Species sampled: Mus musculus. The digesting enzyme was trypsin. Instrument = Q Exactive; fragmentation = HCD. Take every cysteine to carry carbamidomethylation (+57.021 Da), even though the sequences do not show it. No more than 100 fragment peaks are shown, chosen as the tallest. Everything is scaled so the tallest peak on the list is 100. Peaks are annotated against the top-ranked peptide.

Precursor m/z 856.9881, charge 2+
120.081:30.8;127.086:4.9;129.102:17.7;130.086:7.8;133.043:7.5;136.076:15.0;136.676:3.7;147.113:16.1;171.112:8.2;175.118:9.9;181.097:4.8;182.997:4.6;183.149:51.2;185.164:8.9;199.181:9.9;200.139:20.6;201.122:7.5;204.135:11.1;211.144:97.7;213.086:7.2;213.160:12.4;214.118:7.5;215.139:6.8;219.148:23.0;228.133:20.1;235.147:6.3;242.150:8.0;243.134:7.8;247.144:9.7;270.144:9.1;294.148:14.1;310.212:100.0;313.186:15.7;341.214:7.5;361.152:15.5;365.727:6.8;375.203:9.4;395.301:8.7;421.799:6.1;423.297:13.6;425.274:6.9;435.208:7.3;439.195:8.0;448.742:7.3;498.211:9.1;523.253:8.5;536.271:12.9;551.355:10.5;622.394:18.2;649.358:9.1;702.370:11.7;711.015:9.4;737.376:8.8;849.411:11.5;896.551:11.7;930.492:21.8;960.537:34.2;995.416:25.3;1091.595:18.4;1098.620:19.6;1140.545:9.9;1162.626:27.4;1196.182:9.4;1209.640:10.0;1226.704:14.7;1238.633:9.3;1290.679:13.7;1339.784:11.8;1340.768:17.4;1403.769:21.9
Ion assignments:
- 147.113: y1
- 294.148: y2
- 536.271: y4
- 649.358: y5
- 960.537: y8
- 1162.626: y10
- 1290.679: y11
- 1403.769: y12
- 211.144: b2
- 310.212: b3
- 423.297: b4
- 551.355: b5
- 622.394: b6
- 129.102: y1-H2O
- 130.086: y1-NH3
- 896.551: y8-CH4SO
- 1098.620: y10-CH4SO
- 183.149: a2
- 395.301: a4
- 185.164: internal-LV-CO
- 213.160: internal-LV
- 215.139: internal-TL
- 242.150: internal-IQ
- 243.134: internal-IE
- 313.186: internal-IQA
- 425.274: internal-PTLI
Plausible peptides: {"PLVIQAMPTLIELM(ox)K": "very strong"}
Modified residues: oxidation on M14 | Chemical formula: C78H137N17O21S2 | Calculated mass: 1711.9616 Da | Precursor mass error: +0.0 ppm | Bond coverage: 10 of 14 | From protein: Importin subunit beta-1 (Kpnb1, P70168) | Protein's organism: Mus musculus | Observed mass: 1711.962 Da